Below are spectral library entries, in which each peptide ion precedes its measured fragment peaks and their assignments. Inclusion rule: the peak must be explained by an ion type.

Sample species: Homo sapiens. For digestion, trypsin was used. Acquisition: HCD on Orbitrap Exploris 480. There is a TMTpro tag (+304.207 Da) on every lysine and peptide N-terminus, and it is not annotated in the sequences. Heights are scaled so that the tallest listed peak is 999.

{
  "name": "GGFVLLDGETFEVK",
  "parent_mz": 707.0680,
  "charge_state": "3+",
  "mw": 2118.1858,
  "peaks": [[120.081,999,"F immonium"],[173.056,32,"int. DG"],[187.072,60,"int. GE"],[199.181,50,"int. LL-CO"],[201.124,60,"int. LD-CO"],[213.087,57,"int. ET-H2O"],[221.129,140,"int. TF-CO"],[227.176,35,"int. LL"],[229.118,45,"int. LD"],[231.098,27,"int. ET"],[249.124,94,"int. TF"],[270.109,69,"int. GET-H2O"],[277.118,92,"int. FE"],[288.120,29,"int. GET"],[302.099,44,"int. DGE"],[305.215,245,"cleaved tag"],[342.203,32,"int. LLD"],[419.258,48,"b2"],[451.320,599,"y1"],[538.331,76,"a3"],[550.388,281,"y2"],[566.325,386,"b3"],[637.398,91,"a4"],[661.422,32,"y3-H2O"],[665.394,794,"b4"],[679.433,173,"y3"],[750.487,29,"a5"],[778.479,483,"b5"],[826.497,93,"y4"],[891.564,87,"b6"],[1006.590,77,"b7"],[1192.659,27,"b9"],[1275.690,25,"b10-H2O"]]
}
ID confidence: 99%

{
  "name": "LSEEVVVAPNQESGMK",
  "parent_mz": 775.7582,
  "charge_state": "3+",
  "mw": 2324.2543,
  "peaks": [[184.108,32,"int. PN-CO"],[199.144,34,"int. VV"],[212.103,227,"int. PN"],[243.109,47,"int. NQ"],[258.108,39,"int. QE"],[283.140,27,"int. APN"],[305.215,275,"cleaved tag"],[340.162,152,"int. PNQ"],[382.212,58,"int. VAPN"],[390.304,52,"a1"],[418.299,183,"b1"],[451.320,371,"y1"],[469.205,69,"int. PNQE"],[505.330,63,"b2"],[582.361,101,"y2"],[606.377,27,"a3"],[634.374,159,"b3"],[639.382,172,"y3"],[726.414,290,"y4"],[735.421,74,"a4"],[763.416,999,"b4"],[834.490,118,"a5"],[837.441,38,"y5-H2O"],[844.473,26,"b5-H2O"],[855.456,121,"y5"],[862.484,791,"b5"],[961.552,501,"b6"],[966.486,35,"y6-NH3"],[983.512,30,"y6"],[1060.620,142,"b7"],[1097.559,41,"y7"],[1131.659,47,"b8"],[1194.610,89,"y8"]]
}
ID confidence: 99%

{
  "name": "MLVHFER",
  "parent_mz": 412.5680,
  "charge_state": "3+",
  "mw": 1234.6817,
  "peaks": [[110.071,999,"H immonium"],[112.087,41,"R-NH3 immonium"],[120.081,135,"F immonium"],[158.093,45,"y1-NH3"],[175.119,324,"y1"],[237.135,53,"int. VH"],[249.123,57,"int. FE-CO"],[257.140,58,"int. HF-CO"],[277.119,39,"int. FE"],[285.135,97,"int. HF"],[287.135,32,"y2-NH3"],[294.648,90,"y4++"],[304.162,75,"y2"],[305.215,155,"cleaved tag"],[408.260,117,"a1"],[436.254,493,"b1"],[451.229,218,"y3"],[521.344,31,"a2"],[549.338,213,"b2"],[571.263,36,"y4-NH3"],[588.288,165,"y4"],[648.409,40,"b3"],[687.357,48,"y5"],[800.445,28,"y6"]]
}
ID confidence: 99%

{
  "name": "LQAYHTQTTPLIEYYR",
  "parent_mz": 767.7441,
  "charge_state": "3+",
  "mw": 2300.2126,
  "peaks": [[110.071,999,"H immonium"],[112.087,16,"R-NH3 immonium"],[136.076,378,"Y immonium"],[158.093,43,"y1-NH3"],[175.119,186,"y1"],[183.149,62,"int. PL-CO"],[211.119,16,"int. HT-CO"],[211.144,77,"int. PL"],[212.103,15,"int. TQ-H2O"],[221.103,32,"int. HT-H2O"],[230.114,48,"int. TQ"],[239.114,53,"int. HT"],[243.134,21,"int. IE"],[273.135,20,"int. YH-CO"],[301.129,31,"int. YH"],[305.215,87,"cleaved tag"],[312.192,16,"int. TPL"],[321.156,47,"y2-NH3"],[324.228,40,"int. PLI"],[338.182,32,"y2"],[390.303,46,"a1"],[418.299,156,"b1"],[425.275,17,"int. TPLI"],[453.271,45,"int. PLIE"],[459.262,43,"b5++"],[484.219,25,"y3-NH3"],[500.780,55,"b6-H2O++"],[501.246,96,"y3"],[509.786,48,"b6++"],[546.357,242,"b2"],[564.809,21,"b7-H2O++"],[573.814,20,"b7++"],[589.399,60,"a3"],[615.335,20,"b8-H2O++"],[616.335,24,"int. PLIEY"],[617.394,436,"b3"],[630.288,45,"y4"],[665.856,17,"b9-H2O++"],[743.373,57,"y5"],[752.463,121,"a4"],[780.458,356,"b4"],[856.458,27,"y6"],[889.521,15,"a5"],[917.517,24,"b5"],[936.482,24,"y7-NH3"],[953.509,276,"y7"],[1054.557,67,"y8"],[1155.604,115,"y9"],[1265.656,16,"y10-H2O"],[1266.640,49,"y10-NH3"],[1283.663,93,"y10"],[1366.700,15,"y11-H2O"],[1384.712,132,"y11"],[1503.759,17,"y12-H2O"],[1521.770,38,"y12"]]
}
ID confidence: 99%

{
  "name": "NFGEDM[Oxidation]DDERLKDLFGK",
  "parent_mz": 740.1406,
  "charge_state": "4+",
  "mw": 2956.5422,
  "peaks": [[112.087,87,"R-NH3 immonium"],[120.081,999,"F immonium"],[305.215,778,"cleaved tag"],[391.262,84,"a1"],[419.257,379,"b1"],[451.320,838,"y1"],[508.342,715,"y2"],[566.324,132,"b2"],[572.021,167,"y9+++"],[623.349,152,"b3"],[655.409,229,"y3"],[724.139,110,"p-CH4SO++++"],[724.394,244,"a4"],[752.391,152,"b4"],[768.496,486,"y4"],[839.421,97,"a5"],[867.416,341,"b5"],[883.513,108,"y5"],[1180.508,246,"b8-CH4SO"]]
}
ID confidence: 99%

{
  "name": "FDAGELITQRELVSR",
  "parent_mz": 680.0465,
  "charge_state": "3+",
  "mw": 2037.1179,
  "peaks": [[112.087,178,"R-NH3 immonium"],[120.081,501,"F immonium"],[158.093,163,"y1-NH3"],[175.119,999,"y1"],[245.125,100,"y2-NH3"],[258.109,103,"int. AGE"],[262.151,142,"y2"],[305.215,625,"cleaved tag"],[310.213,73,"int. LIT-H2O"],[328.224,54,"int. LIT"],[371.194,60,"int. AGEL"],[444.258,61,"y7++"],[452.284,99,"b1"],[474.304,195,"y4"],[567.311,183,"b2"],[603.347,129,"y5"],[607.863,120,"y10++"],[638.346,108,"b3"],[695.368,157,"b4"],[727.414,58,"y13-H2O++"],[736.415,587,"y13++"],[742.423,99,"y6-NH3"],[793.931,66,"y14++"],[796.414,92,"a5"],[824.411,402,"b5"],[870.483,82,"y7-NH3"],[937.494,127,"b6"],[971.527,474,"y8-NH3"],[1084.614,179,"y9-NH3"],[1197.695,144,"y10-NH3"],[1198.693,181,"y10-NH3 isotope"],[1326.749,67,"y11-NH3"],[1383.760,112,"y12-NH3"],[1454.811,72,"y13-NH3"],[1569.829,89,"y14-NH3"]]
}
ID confidence: 99%